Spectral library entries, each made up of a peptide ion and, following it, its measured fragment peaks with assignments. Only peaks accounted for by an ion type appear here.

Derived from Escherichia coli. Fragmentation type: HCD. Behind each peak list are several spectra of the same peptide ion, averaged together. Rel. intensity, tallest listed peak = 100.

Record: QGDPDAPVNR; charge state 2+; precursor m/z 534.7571
158.092	13	a2
168.077	16	b2-H2O
169.061	14	b2-NH3
175.119	86	y1
186.087	13	b2
283.105	47	b3-H2O
284.088	19	b3-NH3
301.114	11	b3
384.703	13	y7^2+
485.284	66	y4
495.188	12	b5-H2O
525.755	28	prec-H2O^2+
556.321	100	y5
671.349	19	y6
768.403	64	y7
Reliability: 0.99